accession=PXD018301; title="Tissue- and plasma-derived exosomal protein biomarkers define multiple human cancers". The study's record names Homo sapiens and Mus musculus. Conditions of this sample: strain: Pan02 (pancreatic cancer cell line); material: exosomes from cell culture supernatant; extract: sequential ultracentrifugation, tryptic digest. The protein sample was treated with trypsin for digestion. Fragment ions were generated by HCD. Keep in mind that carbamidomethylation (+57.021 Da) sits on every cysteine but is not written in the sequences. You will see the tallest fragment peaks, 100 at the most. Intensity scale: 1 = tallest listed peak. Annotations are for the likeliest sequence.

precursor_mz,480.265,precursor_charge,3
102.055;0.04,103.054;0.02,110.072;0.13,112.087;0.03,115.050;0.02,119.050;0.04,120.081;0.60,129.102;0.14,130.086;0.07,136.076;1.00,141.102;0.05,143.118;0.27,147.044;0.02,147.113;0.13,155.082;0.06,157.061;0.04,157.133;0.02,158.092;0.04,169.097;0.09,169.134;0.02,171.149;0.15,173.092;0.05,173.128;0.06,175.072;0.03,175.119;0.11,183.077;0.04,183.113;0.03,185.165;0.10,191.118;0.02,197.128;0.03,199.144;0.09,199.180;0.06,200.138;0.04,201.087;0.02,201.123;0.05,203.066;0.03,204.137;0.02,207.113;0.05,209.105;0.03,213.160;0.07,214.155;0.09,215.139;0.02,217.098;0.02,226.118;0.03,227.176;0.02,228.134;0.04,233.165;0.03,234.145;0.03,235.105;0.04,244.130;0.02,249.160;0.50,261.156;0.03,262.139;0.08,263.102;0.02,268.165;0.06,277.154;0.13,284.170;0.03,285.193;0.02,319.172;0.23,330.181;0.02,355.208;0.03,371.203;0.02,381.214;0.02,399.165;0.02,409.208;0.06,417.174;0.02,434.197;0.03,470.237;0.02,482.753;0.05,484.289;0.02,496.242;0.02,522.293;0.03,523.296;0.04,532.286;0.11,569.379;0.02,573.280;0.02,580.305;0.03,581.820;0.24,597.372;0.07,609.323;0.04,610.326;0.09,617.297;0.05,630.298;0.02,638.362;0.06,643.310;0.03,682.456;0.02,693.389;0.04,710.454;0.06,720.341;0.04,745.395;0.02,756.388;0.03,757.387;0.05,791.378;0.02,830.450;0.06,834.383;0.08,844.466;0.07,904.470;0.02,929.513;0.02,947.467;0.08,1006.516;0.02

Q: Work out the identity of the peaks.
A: y1 +R = 175.119 | y3 +SG = 319.172 | y4 +D = 434.197 | y8++ = 482.753 | y9++ +V = 532.286 | y10++ +V = 581.820 | y11++ +L = 638.362 | b2 +YL = 277.154 | y1-NH3 = 158.092 | y4-NH3 = 417.174 | y6-NH3 = 720.341 | y7-NH3 = 834.383 | y8-NH3 = 947.467 | a2 = 249.160 | int VV-CO = 171.149 | int DS-CO = 175.072 | int LV-CO = 185.165 | int VV = 199.144 | int LN-CO = 200.138 | int DS = 203.066 | int LV = 213.160 | int LN = 228.134 | immonium R-NH3 = 112.087 | immonium F = 120.081 | immonium Y = 136.076

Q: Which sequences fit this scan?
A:
1) YLVVLNFRDSGR, 0.99
Likely co-fragmented peptide: EAFSLFDK/2 at m/z 478.74, with y1 = 147.113 | b2 = 201.087 | y2 = 262.139 | y3 = 409.208 | y4 = 522.293 | y5 = 609.323 | y6 = 756.388